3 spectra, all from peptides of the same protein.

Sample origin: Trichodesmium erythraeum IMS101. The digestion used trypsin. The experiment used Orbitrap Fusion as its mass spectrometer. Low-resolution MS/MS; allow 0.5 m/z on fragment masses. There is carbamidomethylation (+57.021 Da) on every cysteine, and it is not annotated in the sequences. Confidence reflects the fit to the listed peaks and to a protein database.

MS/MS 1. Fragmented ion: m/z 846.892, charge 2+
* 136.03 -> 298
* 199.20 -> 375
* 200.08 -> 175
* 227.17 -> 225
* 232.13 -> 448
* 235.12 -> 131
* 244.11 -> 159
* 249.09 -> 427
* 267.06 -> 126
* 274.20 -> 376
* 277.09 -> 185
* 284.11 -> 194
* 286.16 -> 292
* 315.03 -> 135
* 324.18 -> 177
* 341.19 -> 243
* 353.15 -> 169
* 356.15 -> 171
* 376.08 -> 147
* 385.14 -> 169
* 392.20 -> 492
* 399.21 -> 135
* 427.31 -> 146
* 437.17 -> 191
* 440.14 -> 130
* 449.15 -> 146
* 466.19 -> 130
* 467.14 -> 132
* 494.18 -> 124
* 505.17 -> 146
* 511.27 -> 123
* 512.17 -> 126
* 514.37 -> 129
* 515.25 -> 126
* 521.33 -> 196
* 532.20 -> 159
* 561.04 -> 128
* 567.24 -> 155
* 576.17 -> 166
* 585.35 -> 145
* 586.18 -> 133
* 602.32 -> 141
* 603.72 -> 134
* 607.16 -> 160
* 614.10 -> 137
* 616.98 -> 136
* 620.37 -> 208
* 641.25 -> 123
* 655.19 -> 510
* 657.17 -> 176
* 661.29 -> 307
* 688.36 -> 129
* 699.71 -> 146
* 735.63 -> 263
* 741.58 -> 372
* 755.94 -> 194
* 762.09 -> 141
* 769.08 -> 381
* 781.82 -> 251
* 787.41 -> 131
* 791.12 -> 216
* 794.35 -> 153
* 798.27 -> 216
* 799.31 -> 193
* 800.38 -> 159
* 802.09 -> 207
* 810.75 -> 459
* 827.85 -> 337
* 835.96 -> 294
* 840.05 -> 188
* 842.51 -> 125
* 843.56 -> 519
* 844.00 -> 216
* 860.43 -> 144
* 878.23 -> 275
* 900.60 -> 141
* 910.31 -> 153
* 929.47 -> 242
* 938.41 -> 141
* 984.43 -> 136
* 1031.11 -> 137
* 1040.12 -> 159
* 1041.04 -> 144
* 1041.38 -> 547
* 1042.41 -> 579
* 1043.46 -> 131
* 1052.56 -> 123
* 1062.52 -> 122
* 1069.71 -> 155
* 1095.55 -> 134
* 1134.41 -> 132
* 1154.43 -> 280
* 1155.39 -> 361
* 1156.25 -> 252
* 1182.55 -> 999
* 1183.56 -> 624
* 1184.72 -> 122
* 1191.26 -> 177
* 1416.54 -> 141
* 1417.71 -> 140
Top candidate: YLDFLGWHEQGDGR
Probability correct: 0.99
Alternatives: none close
Explained peaks: 232.13 y2, 249.09 a2, 277.09 b2, 392.20 b3, 511.27 a4, 521.33 b4-H2O or y9²⁺, 532.20 y5, 661.29 y6, 798.27 y7, 984.43 y8, 1041.38 y9, 1154.43 y10, 1416.54 y12, 1417.71 y12 13C

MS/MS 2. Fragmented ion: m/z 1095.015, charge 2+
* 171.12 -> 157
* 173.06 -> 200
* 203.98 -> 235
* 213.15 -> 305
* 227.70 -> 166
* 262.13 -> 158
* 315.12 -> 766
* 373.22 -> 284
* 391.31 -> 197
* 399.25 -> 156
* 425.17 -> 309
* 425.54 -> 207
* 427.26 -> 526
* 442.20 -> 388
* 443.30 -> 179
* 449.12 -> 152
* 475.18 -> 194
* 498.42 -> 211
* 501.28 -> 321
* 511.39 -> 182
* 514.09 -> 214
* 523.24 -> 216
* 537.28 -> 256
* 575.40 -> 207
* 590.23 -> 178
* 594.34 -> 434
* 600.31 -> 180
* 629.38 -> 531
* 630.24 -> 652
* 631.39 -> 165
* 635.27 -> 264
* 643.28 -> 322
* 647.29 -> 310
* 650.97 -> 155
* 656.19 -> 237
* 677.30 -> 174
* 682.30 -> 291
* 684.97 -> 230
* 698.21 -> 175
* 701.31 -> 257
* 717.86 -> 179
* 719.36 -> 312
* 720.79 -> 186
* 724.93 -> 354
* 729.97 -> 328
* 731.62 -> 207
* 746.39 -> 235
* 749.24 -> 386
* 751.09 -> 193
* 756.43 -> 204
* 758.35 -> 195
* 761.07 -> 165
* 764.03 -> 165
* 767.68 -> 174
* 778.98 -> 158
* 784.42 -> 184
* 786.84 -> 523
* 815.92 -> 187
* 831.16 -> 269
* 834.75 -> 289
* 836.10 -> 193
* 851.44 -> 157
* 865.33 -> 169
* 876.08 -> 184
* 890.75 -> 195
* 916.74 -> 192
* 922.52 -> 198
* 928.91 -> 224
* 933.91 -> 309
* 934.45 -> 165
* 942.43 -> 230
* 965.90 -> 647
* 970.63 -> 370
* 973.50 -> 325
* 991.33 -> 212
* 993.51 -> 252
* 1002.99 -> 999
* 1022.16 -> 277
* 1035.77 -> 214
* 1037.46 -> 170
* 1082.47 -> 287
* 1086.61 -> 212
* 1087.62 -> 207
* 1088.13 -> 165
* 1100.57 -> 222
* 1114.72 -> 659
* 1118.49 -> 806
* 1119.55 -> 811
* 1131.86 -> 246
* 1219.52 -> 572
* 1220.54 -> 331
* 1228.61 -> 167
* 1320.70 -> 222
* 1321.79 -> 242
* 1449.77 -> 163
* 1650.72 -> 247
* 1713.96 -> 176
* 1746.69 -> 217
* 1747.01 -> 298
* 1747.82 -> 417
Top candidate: QEGQPTVETTPSTSVQQEDK
Probability correct: 0.99
Alternatives: none close
Explained peaks: 262.13 y2, 315.12 b3, 391.31 y3, 425.17 b4-H2O, 523.24 b5-NH3, 630.24 y5-NH3, 631.39 y5-NH3 13C, 647.29 y5, 746.39 y6, 851.44 b8-H2O, 934.45 y8, 942.43 a9, 970.63 b9, 1118.49 y10, 1219.52 y11, 1220.54 y11 13C, 1320.70 y12, 1449.77 y13, 1746.69 y16

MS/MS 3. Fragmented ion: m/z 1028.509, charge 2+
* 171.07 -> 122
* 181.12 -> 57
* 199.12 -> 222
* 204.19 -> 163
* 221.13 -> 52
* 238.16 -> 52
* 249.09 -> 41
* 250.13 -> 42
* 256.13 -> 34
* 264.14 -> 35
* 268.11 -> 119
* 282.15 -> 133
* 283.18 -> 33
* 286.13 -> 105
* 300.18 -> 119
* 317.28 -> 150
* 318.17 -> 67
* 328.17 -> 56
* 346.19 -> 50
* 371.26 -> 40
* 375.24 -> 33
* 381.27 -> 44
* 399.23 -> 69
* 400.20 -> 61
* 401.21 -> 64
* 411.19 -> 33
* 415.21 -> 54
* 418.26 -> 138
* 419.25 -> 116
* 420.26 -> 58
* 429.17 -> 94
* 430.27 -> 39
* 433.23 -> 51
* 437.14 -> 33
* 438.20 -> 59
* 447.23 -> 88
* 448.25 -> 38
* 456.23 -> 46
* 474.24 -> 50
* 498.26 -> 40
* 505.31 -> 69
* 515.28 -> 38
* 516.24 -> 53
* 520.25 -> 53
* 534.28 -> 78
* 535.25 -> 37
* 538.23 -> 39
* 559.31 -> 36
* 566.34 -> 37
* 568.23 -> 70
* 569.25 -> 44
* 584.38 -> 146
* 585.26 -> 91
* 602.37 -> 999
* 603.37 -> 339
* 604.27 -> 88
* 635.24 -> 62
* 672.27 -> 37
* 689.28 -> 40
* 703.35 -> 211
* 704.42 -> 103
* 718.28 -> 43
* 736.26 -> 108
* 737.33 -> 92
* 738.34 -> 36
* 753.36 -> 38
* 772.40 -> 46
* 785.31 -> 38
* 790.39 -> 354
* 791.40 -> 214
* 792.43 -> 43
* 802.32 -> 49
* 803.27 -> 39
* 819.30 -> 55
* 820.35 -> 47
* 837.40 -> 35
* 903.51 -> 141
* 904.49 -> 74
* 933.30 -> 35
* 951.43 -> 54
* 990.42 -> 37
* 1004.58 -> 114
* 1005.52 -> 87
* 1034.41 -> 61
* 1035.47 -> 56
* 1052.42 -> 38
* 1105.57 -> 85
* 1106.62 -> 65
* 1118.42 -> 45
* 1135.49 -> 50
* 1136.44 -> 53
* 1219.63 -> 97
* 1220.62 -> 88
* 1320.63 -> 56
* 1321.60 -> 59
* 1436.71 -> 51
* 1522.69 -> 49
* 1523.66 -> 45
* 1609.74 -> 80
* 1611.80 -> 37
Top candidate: TPTFSSDTNTTISTPSTLGK
Probability correct: 0.99
Alternatives: none close
Explained peaks: 171.07 a2, 181.12 b2-H2O, 199.12 b2, 204.19 y2, 282.15 b3-H2O, 300.18 b3, 317.28 y3, 401.21 y4-NH3, 418.26 y4, 429.17 b4-H2O, 447.23 b4, 505.31 y5, 516.24 b5-H2O, 534.28 b5, 535.25 b5 13C, 584.38 y6-H2O, 602.37 y6, 603.37 y6 13C, 703.35 y7, 704.42 y7 13C, 718.28 b7-H2O, 736.26 b7, 772.40 y8-H2O, 790.39 y8, 791.40 y8 13C, 819.30 b8-H2O, 837.40 b8, 903.51 y9, 904.49 y9 13C, 951.43 b9, 1004.58 y10, 1005.52 y10 13C, 1034.41 b10-H2O, 1052.42 b10, 1105.57 y11, 1106.62 y11 13C, 1135.49 b11-H2O, 1136.44 b11-NH3, 1219.63 y12, 1220.62 y12 13C, 1320.63 y13, 1436.71 b14-H2O, 1522.69 y15, 1523.66 y15 13C, 1609.74 y16

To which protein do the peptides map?
Sulfite reductase [ferredoxin] (Tery_3544, Q10YP3).

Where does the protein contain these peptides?
YLDFLGWHEQGDGR (359-372), TPTFSSDTNTTISTPSTLGK (677-696), QEGQPTVETTPSTSVQQEDK (697-716).

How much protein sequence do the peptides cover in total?
The peptides include 54 of the 902 residues of the protein (6%).